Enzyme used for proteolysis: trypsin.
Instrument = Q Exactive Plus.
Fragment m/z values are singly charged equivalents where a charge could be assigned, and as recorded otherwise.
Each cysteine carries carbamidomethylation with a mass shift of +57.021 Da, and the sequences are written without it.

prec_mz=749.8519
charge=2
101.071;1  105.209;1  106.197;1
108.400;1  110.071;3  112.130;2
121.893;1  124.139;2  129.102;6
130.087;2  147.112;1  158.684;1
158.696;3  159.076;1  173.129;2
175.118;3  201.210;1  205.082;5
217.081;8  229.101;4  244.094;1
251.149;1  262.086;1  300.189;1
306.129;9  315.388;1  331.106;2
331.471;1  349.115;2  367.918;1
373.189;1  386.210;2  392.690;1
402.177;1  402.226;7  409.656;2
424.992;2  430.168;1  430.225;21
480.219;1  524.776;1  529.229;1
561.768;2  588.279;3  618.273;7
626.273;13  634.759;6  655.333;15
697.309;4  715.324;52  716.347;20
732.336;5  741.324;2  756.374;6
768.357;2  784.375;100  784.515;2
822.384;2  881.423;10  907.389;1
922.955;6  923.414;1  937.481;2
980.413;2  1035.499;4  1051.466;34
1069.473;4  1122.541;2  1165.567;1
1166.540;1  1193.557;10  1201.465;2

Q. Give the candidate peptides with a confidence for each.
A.
  RCLPQEPPGSATDA, near certain

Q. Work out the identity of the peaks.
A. [(784.375, "b6"), (715.324, "y8"), (1051.466, "y11-H2O"), (430.225, "b3"), (655.333, "b5"), (1193.557, "b11"), (881.423, "b7"), (306.129, "y3"), (217.081, "internal TD"), (618.273, "y7"), (402.226, "a3"), (205.082, "y2"), (1069.473, "y11"), (697.309, "y8-H2O"), (1035.499, "b9"), (588.279, "b11-H2O^2"), (741.324, "prec-NH3^2"), (1122.541, "b10"), (561.768, "b10^2"), (101.071, "imm(Q)"), (159.076, "internal SA")]

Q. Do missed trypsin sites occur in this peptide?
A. 1 found, after R1.

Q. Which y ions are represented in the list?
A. y2, y3, y7, y8 and y11.